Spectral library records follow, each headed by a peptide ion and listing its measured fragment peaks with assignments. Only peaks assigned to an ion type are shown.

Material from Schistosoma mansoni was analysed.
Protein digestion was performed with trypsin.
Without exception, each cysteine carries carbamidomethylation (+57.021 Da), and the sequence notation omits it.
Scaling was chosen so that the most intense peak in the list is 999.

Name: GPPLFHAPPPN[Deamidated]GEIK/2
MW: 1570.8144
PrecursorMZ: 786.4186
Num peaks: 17
120.081 544 Imm-F
127.086 271 a_2
129.102 951 y_1-H2O
130.086 414 y_1-NH3
147.113 627 y_1
155.081 299 b_2
252.132 260 b_3
260.196 218 y_2
407.193 152 PPPN[Deamidated] internal
446.261 139 y_4
561.285 273 y_5
658.339 314 y_6
720.385 316 b_7
737.390 233 y_7-H2O
755.396 369 y_7
834.428 257 y_8-H2O
852.445 999 y_8
Confidence in the match: confident, 98%

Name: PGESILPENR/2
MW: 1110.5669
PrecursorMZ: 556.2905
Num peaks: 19
84.045 292 Imm-E-H2O
86.097 999 Imm-L/I
102.055 411 Imm-E
112.087 82 Imm-R-NH3
127.086 114 a_2
155.081 337 b_2
158.092 123 y_1-NH3
175.119 890 y_1
284.123 229 b_3
289.162 205 y_2
353.145 132 b_4-H2O
371.155 150 b_4
498.229 144 y_4-NH3
515.256 422 y_4
628.338 293 y_5
741.420 98 y_6
828.456 220 y_7
957.503 76 y_8
1014.522 281 y_9
Confidence in the match: confident, 99%